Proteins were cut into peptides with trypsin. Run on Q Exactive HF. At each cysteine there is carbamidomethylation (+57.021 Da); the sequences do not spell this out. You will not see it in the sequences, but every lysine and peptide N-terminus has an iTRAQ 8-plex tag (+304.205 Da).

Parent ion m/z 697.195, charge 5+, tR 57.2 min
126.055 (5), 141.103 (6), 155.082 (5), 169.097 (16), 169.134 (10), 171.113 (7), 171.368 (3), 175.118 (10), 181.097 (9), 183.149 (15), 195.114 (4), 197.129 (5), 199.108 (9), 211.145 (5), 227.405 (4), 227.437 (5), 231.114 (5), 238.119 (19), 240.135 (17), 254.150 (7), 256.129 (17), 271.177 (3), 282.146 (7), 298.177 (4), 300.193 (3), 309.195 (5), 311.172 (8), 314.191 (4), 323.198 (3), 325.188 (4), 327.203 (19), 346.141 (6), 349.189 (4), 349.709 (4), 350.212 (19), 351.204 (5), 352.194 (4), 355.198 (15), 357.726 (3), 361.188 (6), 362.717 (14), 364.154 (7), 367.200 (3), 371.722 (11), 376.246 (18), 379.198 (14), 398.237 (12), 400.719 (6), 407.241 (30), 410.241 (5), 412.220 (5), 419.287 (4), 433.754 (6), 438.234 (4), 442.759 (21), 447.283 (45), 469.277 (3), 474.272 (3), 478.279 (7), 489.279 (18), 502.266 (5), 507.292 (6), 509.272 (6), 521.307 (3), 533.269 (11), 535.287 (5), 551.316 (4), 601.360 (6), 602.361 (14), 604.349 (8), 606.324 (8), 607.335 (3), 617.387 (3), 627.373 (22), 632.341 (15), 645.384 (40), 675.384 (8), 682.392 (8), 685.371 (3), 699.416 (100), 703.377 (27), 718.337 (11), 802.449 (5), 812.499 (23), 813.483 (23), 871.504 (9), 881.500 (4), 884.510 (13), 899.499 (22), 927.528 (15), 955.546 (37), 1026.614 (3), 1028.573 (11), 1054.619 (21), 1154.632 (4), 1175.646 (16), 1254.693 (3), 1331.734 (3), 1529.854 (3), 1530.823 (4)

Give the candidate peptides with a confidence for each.
1. AAPTPAAAVPPPSPGVAPVPTGVFTDIPISNIR (confidence 99%)

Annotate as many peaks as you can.
int AP-CO 141.103, int PG 155.082, int AP 169.097, int VP-CO 169.134, int AV 171.113, y1 175.118, int PT-H2O 181.097, int IP-CO 183.149, int PP 195.114, int VP 197.129, int PT 199.108, int IP 211.145, int PTG-H2O 238.119, int PAA 240.135, int PGV 254.150, int PTG 256.129, y2-NH3 271.177, int PPS 282.146, int VPT 298.177, int PAAA 311.172, int PGVA 325.188, y6^2+ 350.212, int VPTG 355.198, int APTP 367.200, b1 376.246, int PPPS 379.198, y7-NH3^2+ 398.237, int PAAAV 410.241, int PISN 412.220, a2 419.287, int PTPAA 438.234, b2 447.283, y4 489.279, int PTGVF 502.266, int PAAAVP 507.292, int PTPAAA 509.272, int PGVAPV 521.307, int PPPSPG 533.269, int PPSPGV 535.287, int PVPTGV 551.316, y5 602.361, b4-H2O 627.373, b4 645.384, y6-NH3 682.392, y6 699.416, y7 812.499, b6 813.483, b7 884.510, y8 927.528, b8 955.546, y9 1028.573, b9 1054.619, y10 1175.646, y12 1331.734, b14 1529.854

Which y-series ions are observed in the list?
y1, y4, y5, y6, y7, y8, y9, y10 and y12.